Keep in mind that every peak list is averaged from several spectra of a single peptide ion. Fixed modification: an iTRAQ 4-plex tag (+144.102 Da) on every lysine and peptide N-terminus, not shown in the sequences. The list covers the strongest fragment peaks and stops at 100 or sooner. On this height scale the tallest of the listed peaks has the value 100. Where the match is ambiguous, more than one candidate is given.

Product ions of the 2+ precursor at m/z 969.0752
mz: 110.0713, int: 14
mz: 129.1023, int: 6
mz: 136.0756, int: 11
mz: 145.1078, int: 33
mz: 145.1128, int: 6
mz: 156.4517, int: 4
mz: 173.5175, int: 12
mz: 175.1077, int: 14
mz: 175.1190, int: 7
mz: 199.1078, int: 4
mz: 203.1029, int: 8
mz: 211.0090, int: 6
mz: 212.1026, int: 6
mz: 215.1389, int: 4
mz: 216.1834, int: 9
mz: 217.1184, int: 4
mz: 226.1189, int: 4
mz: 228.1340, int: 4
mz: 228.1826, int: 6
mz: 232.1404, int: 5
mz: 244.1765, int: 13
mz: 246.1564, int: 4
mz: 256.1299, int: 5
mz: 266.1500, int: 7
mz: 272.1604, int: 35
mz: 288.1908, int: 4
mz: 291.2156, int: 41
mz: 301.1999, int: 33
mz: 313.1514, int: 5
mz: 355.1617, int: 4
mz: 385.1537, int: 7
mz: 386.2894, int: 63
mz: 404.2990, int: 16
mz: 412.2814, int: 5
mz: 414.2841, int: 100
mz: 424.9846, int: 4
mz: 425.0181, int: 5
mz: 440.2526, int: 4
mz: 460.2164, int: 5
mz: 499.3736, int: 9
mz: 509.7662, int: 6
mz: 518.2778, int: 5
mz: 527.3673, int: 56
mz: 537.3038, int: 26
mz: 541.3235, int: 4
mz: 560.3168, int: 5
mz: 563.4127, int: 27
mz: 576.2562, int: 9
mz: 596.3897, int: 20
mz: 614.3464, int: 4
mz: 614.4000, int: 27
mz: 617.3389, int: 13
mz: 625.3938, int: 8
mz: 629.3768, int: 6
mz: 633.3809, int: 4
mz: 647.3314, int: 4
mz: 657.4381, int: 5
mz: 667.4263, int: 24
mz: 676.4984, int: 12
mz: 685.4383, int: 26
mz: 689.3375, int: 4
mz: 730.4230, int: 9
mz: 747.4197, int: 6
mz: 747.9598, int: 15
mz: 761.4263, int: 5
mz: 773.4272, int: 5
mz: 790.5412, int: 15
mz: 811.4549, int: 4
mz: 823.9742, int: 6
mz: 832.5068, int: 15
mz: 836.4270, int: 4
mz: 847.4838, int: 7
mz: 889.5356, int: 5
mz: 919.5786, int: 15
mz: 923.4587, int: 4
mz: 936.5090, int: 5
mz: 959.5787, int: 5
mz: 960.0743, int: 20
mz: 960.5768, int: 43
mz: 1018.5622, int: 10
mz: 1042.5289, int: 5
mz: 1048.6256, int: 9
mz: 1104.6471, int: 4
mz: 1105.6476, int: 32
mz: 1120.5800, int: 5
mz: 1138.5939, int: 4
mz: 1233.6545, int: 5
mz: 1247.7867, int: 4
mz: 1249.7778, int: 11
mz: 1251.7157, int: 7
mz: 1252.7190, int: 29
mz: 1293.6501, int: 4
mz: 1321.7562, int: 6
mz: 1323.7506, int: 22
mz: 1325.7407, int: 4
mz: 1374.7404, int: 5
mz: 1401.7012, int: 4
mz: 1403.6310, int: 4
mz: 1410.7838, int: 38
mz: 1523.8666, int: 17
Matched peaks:
  291.2156 y1 +K
  563.4127 y2 +K
  676.4984 y3 +L
  790.5412 y4 +N
  919.5786 y5 +E
  1048.6256 y6 +E
  1105.6476 y7 +G
  1252.7190 y8 +F
  1323.7506 y9 +A
  1410.7838 y10 +S
  1523.8666 y11 +L
  847.4838 y13++ +GI
  244.1765 b1 +V
  301.1999 b2 +G
  414.2841 b3 +I
  527.3673 b4 +L
  614.4000 b5 +S
  685.4383 b6 +A
  832.5068 b7 +F
  889.5356 b8 +G
  1018.5622 b9 +E
  1374.7404 b12 +ENL
  823.9742 b13++ +K
  596.3897 b5-H2O
  667.4263 b6-H2O
  216.1834 a1
  386.2894 a3
  499.3736 a4
  657.4381 a6
  960.0743 precursor-H2O++
  228.1340 internal NL
  272.1604 internal LSA
  629.3768 internal ENLK
  145.1078 whole tag
  960.5768 precursor-H2O++ iso1
Top candidate: VGILSAFGEENLKK (prob. 99%)
Mods: only the fixed ones; Molecular formula: C80[13C]9H149N20[15N]3O24; Monoisotopic mass: 1936.1359 Da; Intensity explained: 67%; Bond coverage: 13 of 13; Order taken from the database: none

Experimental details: The sample under study is from Plasmodium falciparum. Fragmentation type: HCD.